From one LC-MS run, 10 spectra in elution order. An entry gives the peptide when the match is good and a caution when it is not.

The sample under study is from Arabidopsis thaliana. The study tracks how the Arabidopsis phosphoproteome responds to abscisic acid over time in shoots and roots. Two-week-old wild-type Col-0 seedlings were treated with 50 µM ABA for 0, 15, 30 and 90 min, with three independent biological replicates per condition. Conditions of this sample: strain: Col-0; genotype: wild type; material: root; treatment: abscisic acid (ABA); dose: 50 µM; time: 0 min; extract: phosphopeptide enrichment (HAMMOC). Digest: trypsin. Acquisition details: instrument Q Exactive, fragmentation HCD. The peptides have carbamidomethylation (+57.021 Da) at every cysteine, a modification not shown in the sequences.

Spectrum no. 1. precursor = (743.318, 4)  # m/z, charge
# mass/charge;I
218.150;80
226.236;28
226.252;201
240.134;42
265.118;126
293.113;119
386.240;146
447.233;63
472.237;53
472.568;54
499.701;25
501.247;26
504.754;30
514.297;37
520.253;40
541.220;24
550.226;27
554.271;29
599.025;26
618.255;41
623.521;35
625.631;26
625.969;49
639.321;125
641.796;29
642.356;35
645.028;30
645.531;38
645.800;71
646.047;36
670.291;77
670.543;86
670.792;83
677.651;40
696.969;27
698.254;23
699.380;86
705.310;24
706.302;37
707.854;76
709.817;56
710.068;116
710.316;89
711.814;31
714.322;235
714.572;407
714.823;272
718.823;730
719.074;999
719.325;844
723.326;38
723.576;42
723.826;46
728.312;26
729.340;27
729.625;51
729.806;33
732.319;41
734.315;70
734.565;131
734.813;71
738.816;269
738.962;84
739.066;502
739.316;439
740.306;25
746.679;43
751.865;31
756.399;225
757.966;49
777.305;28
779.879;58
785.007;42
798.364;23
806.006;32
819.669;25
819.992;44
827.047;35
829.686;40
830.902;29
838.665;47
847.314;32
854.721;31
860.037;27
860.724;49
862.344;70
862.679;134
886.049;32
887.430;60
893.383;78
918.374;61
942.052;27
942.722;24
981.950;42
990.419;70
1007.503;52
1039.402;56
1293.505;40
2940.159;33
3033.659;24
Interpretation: YETSHSHS[+79.9663]STGGTGSHGNVGGHGGGAGAPAAK, 30%; YETSHS[+79.9663]HSSTGGTGSHGNVGGHGGGAGAPAAK, 30%; YETSHSHSS[+79.9663]TGGTGSHGNVGGHGGGAGAPAAK, 25%; YETS[+79.9663]HSHSSTGGTGSHGNVGGHGGGAGAPAAK, 5%
Positional isomers that this scan does not fully resolve.
Peaks accounted for (first sequence):
218.150	y2
240.134	internal APA
265.118	a2
293.113	b2
386.240	y4
447.233	y11^2
472.237	y17^3
472.568	y17^3+i
499.701	b9-H3PO4^2
501.247	y18^3
514.297	y6
520.253	y19^3
550.226	b10-H3PO4^2
618.255	b5
625.631	y23^3
625.969	y23^3+i
639.321	y16^2
642.356	y8
645.028	y29^4
670.291	y30^4
670.543	y30^4+i
670.792	y30^4+2i
699.380	y9
707.854	y17^2
710.316	y25^3
718.823	precursor-H3PO4^4
719.074	precursor-H3PO4^4+i
719.325	precursor-H3PO4^4+2i
729.806	b15-H3PO4^2
738.816	precursor-H2O^4
738.962	b22^3
739.066	precursor-NH3^4
739.316	precursor-NH3^4+i
756.399	y10
757.966	b23^3
779.879	y19^2
785.007	y27^3
838.665	b27^3
847.314	b16^2
862.344	b28^3
862.679	b28^3+i
887.430	y22^2
893.383	y30^3
918.374	b30^3
942.052	b31^3
990.419	b21-H3PO4^2
1007.503	y13
1039.402	b21^2

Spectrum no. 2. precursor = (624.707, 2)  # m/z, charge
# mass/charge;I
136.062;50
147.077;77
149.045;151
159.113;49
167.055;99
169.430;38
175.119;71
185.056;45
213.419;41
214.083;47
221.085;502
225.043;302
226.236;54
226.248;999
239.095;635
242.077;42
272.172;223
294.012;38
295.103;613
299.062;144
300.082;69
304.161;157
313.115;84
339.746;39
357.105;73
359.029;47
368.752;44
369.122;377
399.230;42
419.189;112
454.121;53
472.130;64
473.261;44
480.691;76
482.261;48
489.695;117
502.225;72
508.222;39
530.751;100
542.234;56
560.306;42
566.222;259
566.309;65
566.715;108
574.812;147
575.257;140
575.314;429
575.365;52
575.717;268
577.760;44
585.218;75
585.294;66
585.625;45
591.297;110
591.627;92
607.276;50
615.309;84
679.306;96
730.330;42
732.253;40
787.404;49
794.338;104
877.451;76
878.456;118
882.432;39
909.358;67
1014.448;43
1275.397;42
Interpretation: GDS[+79.9663]DDIM[+15.9949]DER, 99%
Peaks accounted for:
175.119	y1
242.077	b3-H3PO4
304.161	y2
357.105	b4-H3PO4
419.189	y3
472.130	b5-H3PO4
489.695	y8-H3PO4^2
502.225	y4-CH4SO
566.222	y4
575.717	precursor-H3PO4^2
585.218	b6-H3PO4
615.309	y5-CH4SO
679.306	y5
732.253	b7-H3PO4
794.338	y6
909.358	y7

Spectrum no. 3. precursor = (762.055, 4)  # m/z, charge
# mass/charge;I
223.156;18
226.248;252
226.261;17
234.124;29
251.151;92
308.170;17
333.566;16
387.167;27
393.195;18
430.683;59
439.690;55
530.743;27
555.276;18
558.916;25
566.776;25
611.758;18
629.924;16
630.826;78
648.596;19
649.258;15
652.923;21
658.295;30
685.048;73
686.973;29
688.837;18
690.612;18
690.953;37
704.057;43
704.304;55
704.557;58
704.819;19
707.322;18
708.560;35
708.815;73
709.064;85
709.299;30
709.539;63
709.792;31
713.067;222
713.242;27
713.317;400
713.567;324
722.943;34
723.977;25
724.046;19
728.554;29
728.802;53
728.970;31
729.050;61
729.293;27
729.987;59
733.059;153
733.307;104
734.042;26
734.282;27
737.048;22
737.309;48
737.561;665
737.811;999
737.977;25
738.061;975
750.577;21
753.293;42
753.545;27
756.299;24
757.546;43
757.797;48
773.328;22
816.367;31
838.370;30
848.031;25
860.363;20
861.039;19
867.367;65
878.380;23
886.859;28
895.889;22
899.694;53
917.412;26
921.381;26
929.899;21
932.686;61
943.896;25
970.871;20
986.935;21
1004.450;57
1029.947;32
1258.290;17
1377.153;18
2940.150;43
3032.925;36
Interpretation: IHGHGDSSSLS[+79.9663]DS[+79.9663]DDDKKSTSSSSSSFK, 50%; IHGHGDSS[+79.9663]SLSDS[+79.9663]DDDKKSTSSSSSSFK, 25%; IHGHGDSSS[+79.9663]LSDS[+79.9663]DDDKKSTSSSSSSFK, 15%
Positional isomers that this scan does not fully resolve.
Peaks accounted for (first sequence):
223.156	a2
251.151	b2
308.170	b3
387.167	b8-H2O^2
430.683	b9-H2O^2
439.690	b9^2
530.743	b11-H3PO4^2
555.276	y5
566.776	y11^2
629.924	y17^3
630.826	y12^2
704.304	b7
737.561	precursor-H3PO4^4
737.811	precursor-H3PO4^4+i
738.061	precursor-H3PO4^4+2i
757.546	precursor-H2O^4
757.797	precursor-NH3^4
773.328	b8-H2O
816.367	y8
860.363	b9-H2O
878.380	b9
886.859	y16^2
917.412	y9
1004.450	y10

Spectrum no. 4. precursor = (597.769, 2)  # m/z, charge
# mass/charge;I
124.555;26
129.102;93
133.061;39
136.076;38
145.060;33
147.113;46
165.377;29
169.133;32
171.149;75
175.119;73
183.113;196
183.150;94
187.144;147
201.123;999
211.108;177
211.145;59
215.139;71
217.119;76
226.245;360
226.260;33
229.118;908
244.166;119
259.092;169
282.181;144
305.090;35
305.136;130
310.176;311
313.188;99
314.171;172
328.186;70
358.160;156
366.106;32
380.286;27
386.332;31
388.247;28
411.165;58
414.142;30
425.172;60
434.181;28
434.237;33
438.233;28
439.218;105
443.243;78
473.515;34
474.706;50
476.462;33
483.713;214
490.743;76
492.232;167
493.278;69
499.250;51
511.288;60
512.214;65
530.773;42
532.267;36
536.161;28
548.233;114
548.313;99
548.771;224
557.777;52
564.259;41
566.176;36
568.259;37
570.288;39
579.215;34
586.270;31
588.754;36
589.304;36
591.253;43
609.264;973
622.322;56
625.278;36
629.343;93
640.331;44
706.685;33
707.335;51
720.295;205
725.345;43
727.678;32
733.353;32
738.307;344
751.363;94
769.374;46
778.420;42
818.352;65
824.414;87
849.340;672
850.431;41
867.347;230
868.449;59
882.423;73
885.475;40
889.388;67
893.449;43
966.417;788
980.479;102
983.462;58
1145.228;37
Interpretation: EVVEEPTS[+79.9663]PK, 99%
Peaks accounted for:
129.102	y1-H2O
147.113	y1
201.123	a2
211.108	b2-H2O
229.118	b2
244.166	y2
259.092	internal EE
305.136	y5^2
310.176	b3-H2O
313.188	y3-H3PO4
328.186	b3
358.160	internal VEE
366.106	internal PTS[+79.9663]
411.165	y3
425.172	y7-H2O^2
434.181	y7^2
439.218	b4-H2O
474.706	y8-H2O^2
483.713	y8^2
511.288	y5-H3PO4
512.214	y4
568.259	b5-H2O
586.270	b5
591.253	y5-H2O
609.264	y5
640.331	y6-H3PO4
720.295	y6-H2O
738.307	y6
769.374	y7-H3PO4
849.340	y7-H2O
867.347	y7
868.449	y8-H3PO4
966.417	y8

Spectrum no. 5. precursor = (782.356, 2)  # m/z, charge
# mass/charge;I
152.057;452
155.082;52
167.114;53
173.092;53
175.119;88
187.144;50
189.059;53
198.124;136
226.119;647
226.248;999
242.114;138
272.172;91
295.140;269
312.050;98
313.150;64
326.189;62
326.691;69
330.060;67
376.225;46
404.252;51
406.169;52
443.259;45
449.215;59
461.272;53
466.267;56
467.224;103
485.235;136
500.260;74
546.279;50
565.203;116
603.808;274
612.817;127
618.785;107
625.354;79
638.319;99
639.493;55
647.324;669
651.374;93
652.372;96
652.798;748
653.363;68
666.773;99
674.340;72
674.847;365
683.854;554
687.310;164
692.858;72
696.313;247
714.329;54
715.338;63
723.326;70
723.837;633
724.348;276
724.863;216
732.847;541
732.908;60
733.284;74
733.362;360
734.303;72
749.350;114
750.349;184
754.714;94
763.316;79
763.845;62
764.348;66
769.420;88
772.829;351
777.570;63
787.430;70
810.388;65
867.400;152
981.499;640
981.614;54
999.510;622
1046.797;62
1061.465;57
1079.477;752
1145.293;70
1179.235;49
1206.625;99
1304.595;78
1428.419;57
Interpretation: ATSPQPDGPT[+79.9663]AGGSLK, 85%; ATSPQPDGPTAGGS[+79.9663]LK, 5%
Positional isomers that this scan does not fully resolve.
Peaks accounted for (first sequence):
155.082	b2-H2O
173.092	b2
242.114	b3-H2O
295.140	internal SPQ-H2O
313.150	internal SPQ
404.252	y4
443.259	y5-H2O
461.272	y5
467.224	b5-H2O
485.235	b5
603.808	y13-H3PO4^2
647.324	y14-H3PO4^2
652.798	y13^2
687.310	y14-H2O^2
696.313	y14^2
733.362	precursor-H3PO4^2
769.420	y9-H3PO4
867.400	y9
981.499	y11-H3PO4
1061.465	y11-H2O
1079.477	y11
1206.625	y13-H3PO4
1304.595	y13

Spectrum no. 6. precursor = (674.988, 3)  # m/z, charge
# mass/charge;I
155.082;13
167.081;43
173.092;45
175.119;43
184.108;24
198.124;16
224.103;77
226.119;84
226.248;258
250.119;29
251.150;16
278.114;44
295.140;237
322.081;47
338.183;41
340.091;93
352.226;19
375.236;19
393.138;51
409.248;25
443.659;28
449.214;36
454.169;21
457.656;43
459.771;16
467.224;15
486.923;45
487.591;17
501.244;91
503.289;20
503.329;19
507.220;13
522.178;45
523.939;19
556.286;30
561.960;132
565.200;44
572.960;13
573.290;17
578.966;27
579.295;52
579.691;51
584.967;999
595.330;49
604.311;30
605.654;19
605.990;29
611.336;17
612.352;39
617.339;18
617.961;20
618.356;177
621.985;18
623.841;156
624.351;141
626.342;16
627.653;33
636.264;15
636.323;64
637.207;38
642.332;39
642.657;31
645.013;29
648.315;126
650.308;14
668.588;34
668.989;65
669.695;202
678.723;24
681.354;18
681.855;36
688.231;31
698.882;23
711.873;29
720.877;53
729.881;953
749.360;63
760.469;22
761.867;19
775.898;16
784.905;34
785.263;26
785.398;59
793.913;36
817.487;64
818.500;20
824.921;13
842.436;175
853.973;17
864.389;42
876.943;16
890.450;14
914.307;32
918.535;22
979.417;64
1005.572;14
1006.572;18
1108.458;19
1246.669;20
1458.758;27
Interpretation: ATS[+79.9663]PQPDGPSSTGGSLKSLR, 99%
Peaks accounted for:
155.082	b2-H2O
173.092	b2
175.119	y1
322.081	b3-H2O
340.091	b3
352.226	y6^2
375.236	y3
409.248	y8^2
459.771	y9^2
467.224	b5-H3PO4
503.289	y10^2
503.329	y4
561.960	y17^3
565.200	b5
595.330	y12^2
623.841	y13^2
642.332	precursor-H3PO4^3
668.989	precursor-H2O^3
681.354	y14^2
720.877	y15-H2O^2
729.881	y15^2
760.469	y7
784.905	y16-H2O^2
785.398	y16-NH3^2
793.913	y16^2
817.487	y8
842.436	y17^2
876.943	y18-H3PO4^2
918.535	y9
1005.572	y10
1006.572	y10+i
1246.669	y13
1458.758	y15

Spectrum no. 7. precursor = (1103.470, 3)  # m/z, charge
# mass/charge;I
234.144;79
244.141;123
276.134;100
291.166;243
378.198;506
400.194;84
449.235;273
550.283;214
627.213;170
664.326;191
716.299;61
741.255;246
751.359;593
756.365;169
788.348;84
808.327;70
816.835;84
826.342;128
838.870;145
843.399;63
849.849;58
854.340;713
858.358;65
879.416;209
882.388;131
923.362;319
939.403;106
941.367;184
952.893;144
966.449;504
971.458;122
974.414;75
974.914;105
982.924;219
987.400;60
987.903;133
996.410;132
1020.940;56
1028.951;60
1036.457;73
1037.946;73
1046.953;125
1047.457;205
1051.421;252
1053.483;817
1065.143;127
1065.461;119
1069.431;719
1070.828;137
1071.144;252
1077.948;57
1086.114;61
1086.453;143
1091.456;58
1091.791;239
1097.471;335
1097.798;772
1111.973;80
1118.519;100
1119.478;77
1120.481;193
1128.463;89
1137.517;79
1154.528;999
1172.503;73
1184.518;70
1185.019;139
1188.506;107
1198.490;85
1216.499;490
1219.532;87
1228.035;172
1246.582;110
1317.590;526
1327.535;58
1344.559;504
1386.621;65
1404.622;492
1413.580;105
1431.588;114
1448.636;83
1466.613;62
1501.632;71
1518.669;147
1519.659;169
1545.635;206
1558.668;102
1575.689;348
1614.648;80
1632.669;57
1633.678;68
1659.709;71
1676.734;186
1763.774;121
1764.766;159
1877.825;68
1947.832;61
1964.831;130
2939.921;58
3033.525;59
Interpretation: SRS[+79.9663]SENLSQFQSNSTGNSYTSSQSNTASGSK, 60%; SRSS[+79.9663]ENLSQFQSNSTGNSYTSSQSNTASGSK, 35%
Positional isomers that this scan does not fully resolve.
Peaks accounted for (first sequence):
234.144	y2
244.141	b2
276.134	internal QF
291.166	y3
378.198	y4
400.194	b4-H3PO4
449.235	y5
550.283	y6
627.213	b5
664.326	y7
716.299	b12^2
741.255	b6
751.359	y8
756.365	b7-H3PO4
788.348	y16^2
808.327	b14-NH3^2
816.835	b14^2
826.342	a7
838.870	y17^2
843.399	b8-H3PO4
854.340	b7
858.358	b15-H2O^2
879.416	y9
882.388	y18^2
923.362	b8-H2O
939.403	y19^2
941.367	b8
952.893	b17^2
966.449	y10
971.458	b9-H3PO4
974.414	y20-NH3^2
974.914	y20-NH3^2+i
982.924	y20^2
987.400	b18-H2O^2
987.903	b18-NH3^2
996.410	b18^2
1028.951	b19-H3PO4^2
1036.457	y11-NH3
1037.946	y21-H2O^2
1046.953	y21^2
1047.457	y21^2+i
1051.421	b9-H2O
1053.483	y11
1069.431	b9
1077.948	b19^2
1097.471	precursor-H2O^3
1097.798	precursor-NH3^3
1111.973	y22-NH3^2
1118.519	b10-H3PO4
1120.481	y22^2
1128.463	b20^2
1154.528	y12
1184.518	y23^2
1185.019	y23^2+i
1188.506	a10
1198.490	b10-H2O
1216.499	b10
1219.532	y24-NH3^2
1228.035	y24^2
1246.582	b11-H3PO4
1317.590	y13
1327.535	b11-NH3
1344.559	b11
1386.621	y14-H2O
1404.622	y14
1413.580	b12-H2O
1431.588	b12
1501.632	y15-NH3
1518.669	y15
1545.635	b13
1558.668	y16-NH3
1575.689	y16
1614.648	b14-H2O
1632.669	b14
1633.678	b14+i
1659.709	y17-NH3
1676.734	y17
1763.774	y18
1764.766	y18+i
1877.825	y19
1947.832	y20-NH3
1964.831	y20

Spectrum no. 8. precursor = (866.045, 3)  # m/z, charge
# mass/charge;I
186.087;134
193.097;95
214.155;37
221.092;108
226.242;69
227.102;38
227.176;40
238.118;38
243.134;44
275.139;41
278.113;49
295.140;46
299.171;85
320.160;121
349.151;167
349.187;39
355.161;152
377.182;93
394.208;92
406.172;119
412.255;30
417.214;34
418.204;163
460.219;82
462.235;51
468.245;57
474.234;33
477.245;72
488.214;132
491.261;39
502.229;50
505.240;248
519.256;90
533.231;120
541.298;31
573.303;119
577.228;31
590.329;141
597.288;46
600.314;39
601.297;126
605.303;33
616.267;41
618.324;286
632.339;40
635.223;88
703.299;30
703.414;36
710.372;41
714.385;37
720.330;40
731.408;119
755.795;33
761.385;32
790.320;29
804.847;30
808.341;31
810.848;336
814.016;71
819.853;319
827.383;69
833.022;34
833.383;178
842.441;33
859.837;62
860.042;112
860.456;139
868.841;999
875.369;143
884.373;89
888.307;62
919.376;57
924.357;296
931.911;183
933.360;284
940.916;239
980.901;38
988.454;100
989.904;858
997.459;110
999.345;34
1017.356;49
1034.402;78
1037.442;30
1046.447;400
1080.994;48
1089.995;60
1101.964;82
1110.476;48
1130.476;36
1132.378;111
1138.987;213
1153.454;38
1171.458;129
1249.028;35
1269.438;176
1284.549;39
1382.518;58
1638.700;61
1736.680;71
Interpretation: VGYGQILEPEQIHDESST[+79.9663]DNER, 65%; VGYGQILEPEQIHDESS[+79.9663]TDNER, 20%; VGYGQILEPEQIHDES[+79.9663]STDNER, 10%
Positional isomers that this scan does not fully resolve.
Peaks accounted for (first sequence):
186.087	internal GQ
193.097	internal GY-CO
221.092	internal GY
227.102	internal EP
227.176	internal IL
243.134	internal LE
278.113	internal GYG
299.171	internal GQI
320.160	b3
349.151	internal YGQ
349.187	a4
355.161	internal PEQ
377.182	b4
406.172	internal GYGQ
412.255	internal GQIL
418.204	y3
462.235	internal YGQI
468.245	internal PEQI
477.245	a5
488.214	b5-NH3
505.240	b5
533.231	y4
590.329	a6
600.314	b6-H2O
601.297	b6-NH3
605.303	internal PEQIH
616.267	y5-H3PO4
618.324	b6
635.223	y10^2
703.299	y6-H3PO4
703.414	a7
714.385	b7-NH3
720.330	internal PEQIHD
731.408	b7
755.795	y12^2
814.016	y20^3
819.853	y14-H3PO4^2
833.022	y21^3
833.383	precursor-H3PO4^3
842.441	b8-H2O
859.837	y14-H2O^2
860.042	precursor-H2O^3
860.456	b8
868.841	y14^2
884.373	y15-H3PO4^2
888.307	y7
919.376	y8-H3PO4
924.357	y15-H2O^2
933.360	y15^2
940.916	y16-H3PO4^2
980.901	y16-H2O^2
989.904	y16^2
997.459	y17-H3PO4^2
999.345	y8-H2O
1017.356	y8
1034.402	y9-H3PO4
1037.442	y17-H2O^2
1046.447	y17^2
1089.995	y19-H3PO4^2
1101.964	y18-NH3^2
1110.476	y18^2
1130.476	y19-NH3^2
1132.378	y9
1138.987	y19^2
1171.458	y10-H3PO4
1249.028	y21^2
1269.438	y10
1284.549	y11-H3PO4
1382.518	y11
1638.700	y14-H3PO4
1736.680	y14

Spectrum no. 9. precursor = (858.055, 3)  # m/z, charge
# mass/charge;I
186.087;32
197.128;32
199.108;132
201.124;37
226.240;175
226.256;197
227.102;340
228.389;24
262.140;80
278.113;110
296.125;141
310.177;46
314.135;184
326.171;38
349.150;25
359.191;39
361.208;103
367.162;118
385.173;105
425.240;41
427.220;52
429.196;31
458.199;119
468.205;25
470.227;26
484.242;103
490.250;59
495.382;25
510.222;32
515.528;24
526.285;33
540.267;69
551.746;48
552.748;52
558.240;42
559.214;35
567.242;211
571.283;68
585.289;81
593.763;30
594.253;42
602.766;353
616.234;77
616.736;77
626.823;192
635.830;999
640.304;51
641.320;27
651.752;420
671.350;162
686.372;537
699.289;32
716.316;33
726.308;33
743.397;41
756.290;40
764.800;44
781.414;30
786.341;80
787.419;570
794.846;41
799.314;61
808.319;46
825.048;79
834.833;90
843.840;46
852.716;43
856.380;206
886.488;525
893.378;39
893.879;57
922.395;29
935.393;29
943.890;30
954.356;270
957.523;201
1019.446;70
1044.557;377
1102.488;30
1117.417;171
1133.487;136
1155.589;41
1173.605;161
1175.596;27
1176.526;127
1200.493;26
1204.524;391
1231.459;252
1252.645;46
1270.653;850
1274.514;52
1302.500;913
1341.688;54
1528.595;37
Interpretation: RGEDLS[+79.9663]SEYNAPESAVTPVEVDK, 70%; RGEDLSS[+79.9663]EYNAPESAVTPVEVDK, 25%
Positional isomers that this scan does not fully resolve.
Peaks accounted for (first sequence):
186.087	internal NA
197.128	internal PV
199.108	internal TP
201.124	internal VT
227.102	internal PE
262.140	y2
278.113	internal YN
296.125	internal PES-H2O
314.135	internal PES
326.171	internal PVE
349.150	internal YNA
359.191	internal SAVT
361.208	y3
385.173	internal APES
425.240	internal PVEV
427.220	internal TPVE
458.199	b4
484.242	internal PESAV
490.250	y4
510.222	b9-H3PO4^2
540.267	internal PVEVD
559.214	b9^2
567.242	b10-H3PO4^2
571.283	b5
585.289	internal PESAVT
602.766	b11-H3PO4^2
616.234	b10^2
616.736	b10^2+i
626.823	y12-H2O^2
635.830	y12^2
640.304	b6-H3PO4
651.752	b11^2
671.350	y13^2
686.372	y6
756.290	b13-NH3^2
764.800	b13^2
787.419	y7
794.846	b15-H3PO4^2
799.314	b14-H2O^2
808.319	b14^2
834.833	b15-H2O^2
843.840	b15^2
856.380	b8-H3PO4
886.488	y8
893.378	b16^2
893.879	b16^2+i
943.890	b17^2
954.356	b8
957.523	y9
1019.446	b9-H3PO4
1044.557	y10
1117.417	b9
1133.487	b10-H3PO4
1155.589	y11-H2O
1173.605	y11
1204.524	b11-H3PO4
1231.459	b10
1252.645	y12-H2O
1270.653	y12
1302.500	b11
1341.688	y13
1528.595	b13

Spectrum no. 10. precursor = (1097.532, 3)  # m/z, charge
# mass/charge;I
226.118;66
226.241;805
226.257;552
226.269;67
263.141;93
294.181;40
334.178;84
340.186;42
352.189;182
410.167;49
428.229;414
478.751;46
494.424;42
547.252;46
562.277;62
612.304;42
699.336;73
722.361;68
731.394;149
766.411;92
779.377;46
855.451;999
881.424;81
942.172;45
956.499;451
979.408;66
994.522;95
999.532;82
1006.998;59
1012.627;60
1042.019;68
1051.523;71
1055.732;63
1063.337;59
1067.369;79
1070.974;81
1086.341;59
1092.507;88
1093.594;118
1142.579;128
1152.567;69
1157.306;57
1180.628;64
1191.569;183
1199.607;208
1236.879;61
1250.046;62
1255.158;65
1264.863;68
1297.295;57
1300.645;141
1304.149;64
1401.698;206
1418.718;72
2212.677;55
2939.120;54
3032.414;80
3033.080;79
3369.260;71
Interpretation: ASLS[+79.9663]PQSLDIVSPENSAITTGWTPPVCNLR, 70%; AS[+79.9663]LSPQSLDIVSPENSAITTGWTPPVCNLR, 10%; ASLSPQS[+79.9663]LDIVSPENSAITTGWTPPVCNLR, 10%
Positional isomers that this scan does not fully resolve.
Peaks accounted for (first sequence):
226.118	internal PQ
294.181	internal PPV
428.229	y7^2
478.751	y8^2
562.277	y4
612.304	internal PENSAI
766.411	b8-H3PO4
855.451	y7
956.499	y8
979.408	b9
994.522	b10-H3PO4
1006.998	y18^2
1092.507	b10
1093.594	b11-H3PO4
1142.579	y9
1180.628	b12-H3PO4
1191.569	b11
1199.607	y10
1300.645	y11
1401.698	y12